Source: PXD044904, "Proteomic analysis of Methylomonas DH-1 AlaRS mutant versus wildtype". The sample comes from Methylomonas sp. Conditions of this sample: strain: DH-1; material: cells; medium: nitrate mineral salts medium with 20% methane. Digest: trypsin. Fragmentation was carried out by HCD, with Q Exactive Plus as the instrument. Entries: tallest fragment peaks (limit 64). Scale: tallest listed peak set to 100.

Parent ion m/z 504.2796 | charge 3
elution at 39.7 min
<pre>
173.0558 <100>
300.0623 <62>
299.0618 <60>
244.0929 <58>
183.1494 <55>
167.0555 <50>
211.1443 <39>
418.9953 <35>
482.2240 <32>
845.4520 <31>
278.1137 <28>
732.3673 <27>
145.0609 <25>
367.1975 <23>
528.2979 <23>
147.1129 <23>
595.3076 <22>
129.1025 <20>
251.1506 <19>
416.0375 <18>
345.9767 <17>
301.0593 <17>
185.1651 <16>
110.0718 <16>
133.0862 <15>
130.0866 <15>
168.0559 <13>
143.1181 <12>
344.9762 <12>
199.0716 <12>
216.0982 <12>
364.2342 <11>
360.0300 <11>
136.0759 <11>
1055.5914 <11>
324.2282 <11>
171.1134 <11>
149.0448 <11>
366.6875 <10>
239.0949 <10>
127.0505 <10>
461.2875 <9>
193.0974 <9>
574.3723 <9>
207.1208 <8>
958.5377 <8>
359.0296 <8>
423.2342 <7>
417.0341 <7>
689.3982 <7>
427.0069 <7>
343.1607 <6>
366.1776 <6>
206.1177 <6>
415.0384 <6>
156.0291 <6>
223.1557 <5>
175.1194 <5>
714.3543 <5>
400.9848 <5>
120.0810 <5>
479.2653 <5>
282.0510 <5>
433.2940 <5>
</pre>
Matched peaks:
147.1129 y1
367.1975 y3
482.2240 y4
595.3076 y5
732.3673 y6
366.6875 y6²⁺
845.4520 y7
423.2342 y7²⁺
958.5377 y8
1055.5914 y9
528.2979 y9²⁺
173.0558 b2
244.0929 b3
343.1607 b4
129.1025 y1-H2O
130.0866 y1-NH3
145.0609 a2
216.0982 a3
324.2282 internal LPI
364.2342 internal ILH
366.1776 internal HLN(+0.98)
461.2875 internal PILH
479.2653 internal LHLN(+0.98)
574.3723 internal PILHL
689.3982 internal PILHLN(+0.98)
110.0718 imm H
136.0759 imm Y
Proposed peptides:
1. DGAVLPILHLN(+0.98)GYK, probability 99%
Formula: C70H111N17O20; Monoisotopic mass: 1509.8191 Da; Precursor mass error: -1.4 ppm; Share of listed intensity explained: 46%; Stretches of unproven order: D1-G2, G12-Y13